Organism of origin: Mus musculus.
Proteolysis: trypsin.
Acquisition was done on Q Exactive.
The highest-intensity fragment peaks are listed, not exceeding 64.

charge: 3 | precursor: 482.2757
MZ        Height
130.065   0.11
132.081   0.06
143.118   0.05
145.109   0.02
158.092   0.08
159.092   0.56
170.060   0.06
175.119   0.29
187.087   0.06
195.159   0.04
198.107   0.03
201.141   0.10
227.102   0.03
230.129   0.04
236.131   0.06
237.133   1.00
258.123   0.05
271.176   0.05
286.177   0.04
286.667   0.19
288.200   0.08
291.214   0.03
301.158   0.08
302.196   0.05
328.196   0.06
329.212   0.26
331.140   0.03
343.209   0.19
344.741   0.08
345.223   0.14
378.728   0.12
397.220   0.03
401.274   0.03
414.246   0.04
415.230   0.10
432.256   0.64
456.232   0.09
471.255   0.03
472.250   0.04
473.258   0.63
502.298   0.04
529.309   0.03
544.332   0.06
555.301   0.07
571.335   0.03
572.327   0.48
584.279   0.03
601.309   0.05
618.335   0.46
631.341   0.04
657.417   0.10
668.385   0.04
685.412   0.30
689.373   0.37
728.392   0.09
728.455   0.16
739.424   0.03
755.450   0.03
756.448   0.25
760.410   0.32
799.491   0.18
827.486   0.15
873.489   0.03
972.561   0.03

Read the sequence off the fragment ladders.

The neutral mass of the precursor (m/z 482.2757, 3+) is 1443.805 Da.

Starting from water plus a proton (19.018), the y series reads from the C-terminus:
y1 175.119: +156.101 = R
y2 288.200: +113.081 = L/I
y3 345.223: +57.023 = G
y4 432.256: +87.033 = S
y5 618.335: +186.079 = W
y6 689.373: +71.038 = A
y7 760.410: +71.037 = A
y8 873.489: +113.079 = L/I
y9 972.561: +99.072 = V
Subtract the last y ion from the whole peptide (MH+): 472.25 = unidentified residues

We read the b series from the N-terminus, starting from a proton (1.007):
b? 473.258: +472.251 = unidentified residues
b? 572.327: +99.069 = V
b? 685.412: +113.085 = L/I
b? 756.448: +71.036 = A
b? 827.486: +71.038 = A

Partial sequence: <472.251>VLAAWSGLR. L stands for leucine or isoleucine, which have the same mass.

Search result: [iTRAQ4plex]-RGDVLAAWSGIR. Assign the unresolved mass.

Gap 472.251 -> [iTRAQ4plex]-RGD (472.252)
Calculated mass 1443.807 Da; observed 1443.805 Da.

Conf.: 99%
Fragment matches:
145.109 intact tag
158.092 y1-NH3
159.092 Imm-W
175.119 y1
230.129 int. AW-CO
237.133 b3^2
258.123 int. AW
271.176 y2-NH3
286.667 b4^2
288.200 y2
301.158 y5-NH3^2
328.196 y3-NH3
331.140 int. WSG
343.209 b5^2
345.223 y3
378.728 b6^2
414.246 b7^2
415.230 y4-NH3
432.256 y4
456.232 b3-NH3
473.258 b3
544.332 a4
555.301 b4-NH3
572.327 b4
601.309 y5-NH3
618.335 y5
657.417 a5
668.385 b5-NH3
685.412 b5
689.373 y6
728.455 a6
739.424 b6-NH3
756.448 b6
760.410 y7
799.491 a7
827.486 b7
873.489 y8
972.561 y9